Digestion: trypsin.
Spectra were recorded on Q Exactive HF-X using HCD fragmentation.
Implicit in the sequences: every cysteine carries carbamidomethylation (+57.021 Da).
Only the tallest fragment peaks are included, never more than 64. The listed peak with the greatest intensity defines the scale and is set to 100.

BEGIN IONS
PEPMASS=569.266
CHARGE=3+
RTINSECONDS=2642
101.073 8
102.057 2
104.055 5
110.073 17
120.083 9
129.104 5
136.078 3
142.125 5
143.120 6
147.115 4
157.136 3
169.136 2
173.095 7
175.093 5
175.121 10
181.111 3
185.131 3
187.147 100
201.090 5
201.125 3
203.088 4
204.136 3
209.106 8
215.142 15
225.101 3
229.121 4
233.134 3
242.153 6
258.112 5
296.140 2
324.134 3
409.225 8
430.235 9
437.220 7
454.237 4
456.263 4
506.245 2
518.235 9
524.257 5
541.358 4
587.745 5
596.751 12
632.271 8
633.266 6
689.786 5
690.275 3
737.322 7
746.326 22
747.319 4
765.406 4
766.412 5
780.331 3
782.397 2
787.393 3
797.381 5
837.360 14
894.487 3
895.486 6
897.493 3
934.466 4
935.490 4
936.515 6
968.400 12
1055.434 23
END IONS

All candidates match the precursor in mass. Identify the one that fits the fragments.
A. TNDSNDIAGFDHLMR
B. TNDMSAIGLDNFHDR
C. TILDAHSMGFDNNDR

C, i.e. TILDAHSMGFDNNDR. Counting the matched b and y ions gives 1 for A, 1 for B and 12 for C.

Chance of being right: 99%
Assigned peaks:
| m/z | ion |
|---|---|
| 104.055 | imm(M) |
| 110.073 | imm(H) |
| 120.083 | imm(F) |
| 175.121 | y1 |
| 181.111 | internal-AH-CO |
| 187.147 | a2 |
| 201.125 | internal-LD-CO |
| 209.106 | internal-AH |
| 215.142 | b2 |
| 225.101 | internal-HS |
| 229.121 | internal-LD |
| 296.140 | internal-AHS |
| 324.134 | internal-DAH |
| 437.220 | internal-LDAH |
| 518.235 | y4 |
| 587.745 | y10-H2O^2+ |
| 596.751 | y10^2+ |
| 632.271 | y11^2+ |
| 633.266 | y5 |
| 689.786 | y12^2+ |
| 737.322 | y13-H2O^2+ |
| 746.326 | y13^2+ |
| 780.331 | y6 |
| 837.360 | y7 |
| 968.400 | y8 |
| 1055.434 | y9 |